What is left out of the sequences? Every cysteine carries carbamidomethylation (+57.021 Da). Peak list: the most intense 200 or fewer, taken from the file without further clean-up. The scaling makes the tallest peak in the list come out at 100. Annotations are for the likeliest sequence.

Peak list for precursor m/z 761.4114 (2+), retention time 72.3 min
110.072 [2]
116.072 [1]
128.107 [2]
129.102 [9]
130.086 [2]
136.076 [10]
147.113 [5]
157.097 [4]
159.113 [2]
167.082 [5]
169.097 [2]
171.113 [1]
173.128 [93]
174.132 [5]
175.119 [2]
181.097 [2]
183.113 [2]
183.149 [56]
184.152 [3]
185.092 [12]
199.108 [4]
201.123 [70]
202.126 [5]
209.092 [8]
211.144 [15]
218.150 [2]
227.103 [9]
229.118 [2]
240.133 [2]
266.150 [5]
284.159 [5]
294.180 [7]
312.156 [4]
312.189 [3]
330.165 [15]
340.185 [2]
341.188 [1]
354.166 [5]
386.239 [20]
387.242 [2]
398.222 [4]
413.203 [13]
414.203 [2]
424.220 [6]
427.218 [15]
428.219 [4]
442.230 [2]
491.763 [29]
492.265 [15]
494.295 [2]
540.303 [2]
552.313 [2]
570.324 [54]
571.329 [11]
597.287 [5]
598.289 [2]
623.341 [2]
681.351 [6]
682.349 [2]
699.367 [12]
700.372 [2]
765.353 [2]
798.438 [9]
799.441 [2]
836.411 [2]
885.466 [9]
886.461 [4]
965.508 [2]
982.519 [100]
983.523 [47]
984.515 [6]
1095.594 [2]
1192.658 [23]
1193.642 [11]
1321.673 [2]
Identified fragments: y1 +K (147.113), y2 +A (218.150), y4 +PA (386.239), y6 +PS (570.324), y7 +E (699.367), y8 +V (798.438), y9 +S (885.466), y10 +P (982.519), y10++ (491.763), y12 +PI (1192.658), b2 +TV (201.123), b3 +E (330.165), b4 +P (427.218), b5 +I (540.303), y1-H2O (129.102), y1-NH3 (130.086), y6-H2O (552.313), y7-H2O (681.351), b2-H2O (183.113), b3-H2O (312.156), a2 (173.128), internal PS-CO (157.097), internal PS-H2O (167.082), internal PA (169.097), internal PI-CO (183.149), internal PS (185.092), internal EP-CO (199.108), internal EP-H2O (209.092), internal PI (211.144), internal EP (227.103), internal VE (229.118), internal PAA (240.133), internal PSV-H2O (266.150), internal PSV (284.159), internal EPI (340.185), internal PSVE (413.203), internal PSPAA (424.220), internal PIPSV (494.295), internal PSVEPS (597.287), internal PIPSVE (623.341), a2 M+1 (174.132), internal PI-CO M+1 (184.152), b2 M+1 (202.126), y4 M+1 (387.242), internal PSVE M+1 (414.203), b4 M+1 (428.219), y10++ M+1 (492.265), y6 M+1 (571.329), internal PSVEPS M+1 (598.289), y7-H2O M+1 (682.349), y7 M+1 (700.372), y8 M+1 (799.441), y10 M+1 (983.523)
Top hit: TVEPIPSVEPSPAAK
Match probability: 99%
Chemical formula: C68H112N16O23
Intensity explained: 91%
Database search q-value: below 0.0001
Order not fixed by the main ion series: T1-V2, P10-S11, P12-A13

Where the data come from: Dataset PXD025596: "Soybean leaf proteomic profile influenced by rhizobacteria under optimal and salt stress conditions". Sampled organism(s): Glycine max. Digestion enzyme: trypsin. MS/MS acquired on Q Exactive HF.